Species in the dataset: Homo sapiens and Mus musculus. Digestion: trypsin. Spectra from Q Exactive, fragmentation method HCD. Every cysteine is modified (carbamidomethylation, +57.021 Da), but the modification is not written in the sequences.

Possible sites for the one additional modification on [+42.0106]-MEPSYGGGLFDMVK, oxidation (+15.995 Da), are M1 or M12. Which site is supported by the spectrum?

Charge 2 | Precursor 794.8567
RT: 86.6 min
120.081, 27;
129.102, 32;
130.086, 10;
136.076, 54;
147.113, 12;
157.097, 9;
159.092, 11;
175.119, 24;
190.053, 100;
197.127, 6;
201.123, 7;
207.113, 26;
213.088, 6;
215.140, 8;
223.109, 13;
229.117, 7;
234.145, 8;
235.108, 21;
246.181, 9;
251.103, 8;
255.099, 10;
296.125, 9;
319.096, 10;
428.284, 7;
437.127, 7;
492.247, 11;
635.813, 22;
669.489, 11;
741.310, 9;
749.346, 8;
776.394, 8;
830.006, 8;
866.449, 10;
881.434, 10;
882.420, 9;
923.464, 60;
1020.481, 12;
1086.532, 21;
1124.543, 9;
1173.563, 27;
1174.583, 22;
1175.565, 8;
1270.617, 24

The answer is M1, corresponding to [+42.0106]-M[+15.9949]EPSYGGGLFDMVK. The site that agrees with b1 at 190.053, y9 at 923.464 and y11 at 1173.563 is M1 and not M12.

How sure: 0.99
Interpreted peaks:
120.081  imm F
129.102  y1-H2O
130.086  y1-NH3
136.076  imm Y
147.113  y1
190.053  b1
223.109  SY-CO internal
246.181  y2
251.103  SY internal
255.099  b2-CH4SO
319.096  b2
492.247  y4
635.813  y12++
866.449  y8
923.464  y9
1086.532  y10
1173.563  y11
1270.617  y12